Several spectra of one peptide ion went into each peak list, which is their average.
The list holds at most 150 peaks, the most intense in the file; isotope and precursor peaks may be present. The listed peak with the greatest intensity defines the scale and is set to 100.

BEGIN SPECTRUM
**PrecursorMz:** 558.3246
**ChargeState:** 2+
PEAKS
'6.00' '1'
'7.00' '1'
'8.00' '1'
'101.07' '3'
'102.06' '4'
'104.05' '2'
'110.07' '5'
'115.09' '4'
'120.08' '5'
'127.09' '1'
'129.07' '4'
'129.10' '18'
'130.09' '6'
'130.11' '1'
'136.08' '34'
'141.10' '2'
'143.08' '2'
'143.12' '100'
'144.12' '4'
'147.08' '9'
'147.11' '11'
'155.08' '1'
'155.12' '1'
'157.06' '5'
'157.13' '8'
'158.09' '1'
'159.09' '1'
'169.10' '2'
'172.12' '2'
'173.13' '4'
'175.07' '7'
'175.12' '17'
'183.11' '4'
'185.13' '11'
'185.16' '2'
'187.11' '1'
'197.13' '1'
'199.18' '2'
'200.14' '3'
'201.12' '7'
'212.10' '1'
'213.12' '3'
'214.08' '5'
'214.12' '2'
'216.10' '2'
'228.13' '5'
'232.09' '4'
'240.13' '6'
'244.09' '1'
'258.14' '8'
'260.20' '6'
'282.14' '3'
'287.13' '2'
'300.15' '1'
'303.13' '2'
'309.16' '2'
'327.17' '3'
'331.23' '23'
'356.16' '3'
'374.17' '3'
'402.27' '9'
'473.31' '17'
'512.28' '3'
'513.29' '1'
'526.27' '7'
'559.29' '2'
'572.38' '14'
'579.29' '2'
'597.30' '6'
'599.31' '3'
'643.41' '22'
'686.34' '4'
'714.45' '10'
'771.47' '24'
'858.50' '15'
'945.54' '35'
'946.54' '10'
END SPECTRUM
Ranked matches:
#1 GISSGAAVAAALK (firm)
Modified residues: none | Calculated mass: 1114.6346 Da | Explained intensity: 72% | Backbone bonds with an ion: 10 of 12 | Source protein: Cysteine synthase A (cysK, P0ABK5) | Organism: Escherichia coli | Order not fixed by the main ion series: G1-I2
Marked peaks: a2+ = 143.12, y11+ = 945.54, y9+ = 771.47, y7+ = 643.41, y1-H2O+ = 129.10, y5+ = 473.31, y10+ = 858.50, y6+ = 572.38, y1+ = 147.11, int AL = 185.13, y11+ isotope = 946.54, y8+ = 714.45, y4+ = 402.27, int SS-CO = 147.08, int AL-CO = 157.13, b3+ = 258.14, int IS = 201.12, int SS = 175.07, y2+ = 260.20, y1-NH3+ = 130.09, b3-H2O+ = 240.13, int SSG-H2O = 214.08, int SS-H2O = 157.06, int IS-CO = 173.13, int AA-CO = 115.09, int IS-H2O = 183.11, int SSG = 232.09, int GA = 129.07, a2+ isotope = 144.12, b4-H2O+ = 327.17, int GA-CO = 101.07, int SSGA = 303.13, int AAA = 214.12, int SGAA = 287.13, int SGA = 216.10, int AA = 143.08, y1-H2O+ isotope = 130.11

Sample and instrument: Sample: Escherichia coli. MS2 fragmentation method: HCD.